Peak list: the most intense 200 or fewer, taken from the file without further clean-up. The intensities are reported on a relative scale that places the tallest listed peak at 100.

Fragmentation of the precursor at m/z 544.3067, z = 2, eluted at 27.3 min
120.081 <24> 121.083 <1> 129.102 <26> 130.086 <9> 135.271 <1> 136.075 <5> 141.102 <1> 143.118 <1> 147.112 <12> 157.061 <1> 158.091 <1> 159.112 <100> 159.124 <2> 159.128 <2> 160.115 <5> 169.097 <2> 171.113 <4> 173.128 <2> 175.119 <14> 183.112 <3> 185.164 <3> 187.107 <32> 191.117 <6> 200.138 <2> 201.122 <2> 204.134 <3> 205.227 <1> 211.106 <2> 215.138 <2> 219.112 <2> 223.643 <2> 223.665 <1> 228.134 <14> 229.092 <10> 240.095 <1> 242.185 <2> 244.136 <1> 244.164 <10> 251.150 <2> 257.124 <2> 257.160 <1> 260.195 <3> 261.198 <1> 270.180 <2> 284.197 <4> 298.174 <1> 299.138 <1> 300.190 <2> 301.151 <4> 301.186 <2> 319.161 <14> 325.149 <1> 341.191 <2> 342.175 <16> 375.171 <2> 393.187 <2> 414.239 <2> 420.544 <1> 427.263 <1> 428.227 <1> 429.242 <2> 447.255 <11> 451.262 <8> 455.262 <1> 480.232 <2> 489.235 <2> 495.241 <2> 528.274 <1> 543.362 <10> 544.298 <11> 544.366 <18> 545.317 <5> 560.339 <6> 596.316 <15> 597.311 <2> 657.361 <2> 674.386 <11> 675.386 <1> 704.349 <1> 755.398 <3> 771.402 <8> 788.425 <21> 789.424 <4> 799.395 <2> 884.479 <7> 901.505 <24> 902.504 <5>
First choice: SVLNNLKGDK (prob. 0.99)
PTMs: none
Monoisotopic mass: 1086.6033 Da
Precursor error: -4.1 ppm
Explained intensity: 64%
Bonds covered: 7 of 9
Protein's organism: Mus musculus
Measured neutral mass: 1086.599 Da
Stretches of unproven order: S1-V2, G8-D9
Assignments: 129.102 (y1-H2O), 130.086 (y1-NH3), 147.112 (y1), 159.112 (a2), 160.115 (a2 13C), 169.097 (b2-H2O), 187.107 (b2), 200.138 (int LN-CO), 228.134 (int LN), 229.092 (int NN), 242.185 (int LK), 300.190 (b3), 301.151 (y3-H2O), 319.161 (y3), 342.175 (int LNN), 414.239 (b4), 429.242 (y4-H2O), 447.255 (y4), 451.262 (y8++), 455.262 (int LNNL), 528.274 (b5), 560.339 (y5), 657.361 (y6-NH3), 674.386 (y6), 675.386 (y6 13C), 771.402 (y7-NH3), 788.425 (y7), 789.424 (y7 13C), 884.479 (y8-NH3), 901.505 (y8), 902.504 (y8 13C)

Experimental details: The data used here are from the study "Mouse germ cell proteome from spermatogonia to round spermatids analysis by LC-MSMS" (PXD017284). The sample was taken from Mus musculus. Enzymatic digestion was performed using trypsin. Instrument: Q Exactive HF; fragmentation: HCD.